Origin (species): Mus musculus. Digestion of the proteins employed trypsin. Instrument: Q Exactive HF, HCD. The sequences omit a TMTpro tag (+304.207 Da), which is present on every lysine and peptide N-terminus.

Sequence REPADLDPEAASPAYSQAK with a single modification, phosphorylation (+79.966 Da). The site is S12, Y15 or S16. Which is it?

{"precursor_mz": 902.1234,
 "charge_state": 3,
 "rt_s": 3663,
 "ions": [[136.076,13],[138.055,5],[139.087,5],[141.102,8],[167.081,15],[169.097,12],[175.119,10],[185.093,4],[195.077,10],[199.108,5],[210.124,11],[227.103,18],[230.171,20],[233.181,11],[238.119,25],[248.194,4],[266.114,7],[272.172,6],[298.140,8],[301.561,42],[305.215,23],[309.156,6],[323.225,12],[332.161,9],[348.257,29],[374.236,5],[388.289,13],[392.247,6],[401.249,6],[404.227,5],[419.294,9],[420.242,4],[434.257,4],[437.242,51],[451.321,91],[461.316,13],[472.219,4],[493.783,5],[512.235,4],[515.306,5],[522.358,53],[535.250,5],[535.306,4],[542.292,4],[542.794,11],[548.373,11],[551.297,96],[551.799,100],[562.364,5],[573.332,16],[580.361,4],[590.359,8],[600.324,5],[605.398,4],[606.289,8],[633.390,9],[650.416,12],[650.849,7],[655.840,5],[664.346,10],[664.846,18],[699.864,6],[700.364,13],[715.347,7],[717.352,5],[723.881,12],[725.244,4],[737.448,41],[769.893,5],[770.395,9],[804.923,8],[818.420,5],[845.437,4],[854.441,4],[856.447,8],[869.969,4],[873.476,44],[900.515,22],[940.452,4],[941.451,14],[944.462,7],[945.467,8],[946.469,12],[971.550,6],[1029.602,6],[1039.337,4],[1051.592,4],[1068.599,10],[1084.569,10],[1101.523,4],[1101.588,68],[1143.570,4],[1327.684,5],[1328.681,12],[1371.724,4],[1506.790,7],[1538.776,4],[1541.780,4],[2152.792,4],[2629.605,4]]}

y(5) at 900.515, y(6) at 971.550 and y(7) at 1068.599 can be matched with the modification on S12, but not with it on Y15. ion(s): y(4) at 737.448, y(5) at 900.515 and y(7) at 1068.599 | fits: S12 | does not fit: S16. The location is S12: REPADLDPEAAS(ph)PAYSQAK.

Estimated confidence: almost certain, 99%
Peak identities: immonium Y 136.076 | int. PA-28 141.102 | int. PA 169.097 | int. EP-28 199.108 | int. EP 227.103 | int. EPA 298.140 | tag ion 305.215 | int. PAY 332.161 | b(5)^2 437.242 | y(1) 451.321 | b(1) 461.316 | b(6)^2 493.783 | int. PADLD 512.235 | y(2) 522.358 | b(7)-18^2 542.292 | b(7)^2 551.297 | b(7)^2 13C 551.799 | a(2) 562.364 | b(2)-17 573.332 | b(2) 590.359 | y(3)-17 633.390 | y(3) 650.416 | b(9)^2 664.346 | b(10)^2 699.864 | y(4) 737.448 | b(12)-98^2 769.893 | b(12)-98^2 13C 770.395 | b(13)-98^2 818.420 | b(5)-17 856.447 | b(5) 873.476 | y(5) 900.515 | y(6) 971.550 | y(7) 1068.599 | b(7)-17 1084.569 | b(7) 1101.588 | b(9) 1327.684 | b(12)-98 1538.776